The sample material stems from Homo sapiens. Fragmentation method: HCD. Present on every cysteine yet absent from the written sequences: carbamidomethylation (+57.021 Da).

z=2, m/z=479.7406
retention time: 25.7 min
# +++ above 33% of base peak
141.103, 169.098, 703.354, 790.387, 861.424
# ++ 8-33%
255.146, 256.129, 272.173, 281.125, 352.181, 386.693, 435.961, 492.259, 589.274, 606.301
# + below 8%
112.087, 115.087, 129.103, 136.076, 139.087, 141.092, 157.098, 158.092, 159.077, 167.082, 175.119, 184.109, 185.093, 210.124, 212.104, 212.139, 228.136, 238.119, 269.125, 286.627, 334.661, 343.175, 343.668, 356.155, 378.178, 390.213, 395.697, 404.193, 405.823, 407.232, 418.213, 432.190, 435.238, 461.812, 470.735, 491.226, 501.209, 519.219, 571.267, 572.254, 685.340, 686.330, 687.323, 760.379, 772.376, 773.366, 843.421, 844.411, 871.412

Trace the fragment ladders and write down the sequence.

Precursor at m/z 479.7406 and 2+, hence neutral mass 957.467 Da.

y series (read from the C-terminus; start 19.018, water plus a proton):
y1 175.119: +156.101 = R
y2 272.173: +97.054 = P
y3 435.238: +163.065 = Y
y4 492.259: +57.021 = G
y5 606.301: +114.042 = N
y6 703.354: +97.053 = P
y7 790.387: +87.033 = S
y8 861.424: +71.037 = A
What remains between the final y ion and the whole peptide (MH+)? 97.05 = P

b series, N-terminal residue first, counted from a proton (1.007):
b2 169.098: +168.091 = possibly A + P
b3 256.129: +87.031 = S

The sequence assigned to this spectrum is PASPNGYPR, and its computed mass is 957.467 Da.

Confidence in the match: high
Annotated peaks: {"112.087": "imm(R-NH3)", "136.076": "imm(Y)", "141.103": "a2", "157.098": "internal SP-CO", "158.092": "y1-NH3", "159.077": "internal AS", "167.082": "internal SP-H2O", "169.098": "b2", "175.119": "y1", "184.109": "internal PN-CO", "185.093": "internal SP", "212.104": "internal PN", "228.136": "a3", "238.119": "b3-H2O", "255.146": "y2-NH3", "256.129": "b3", "269.125": "internal PNG", "272.173": "y2", "343.668": "y6-NH3++", "352.181": "y6++", "356.155": "internal SPNG", "386.693": "y7-H2O++", "395.697": "y7++", "418.213": "y3-NH3", "432.190": "internal PNGY", "435.238": "y3", "470.735": "parent-H2O++", "492.259": "y4", "589.274": "y5-NH3", "606.301": "y5", "686.330": "y6-NH3", "703.354": "y6", "772.376": "y7-H2O", "773.366": "y7-NH3", "790.387": "y7", "843.421": "y8-H2O", "861.424": "y8"}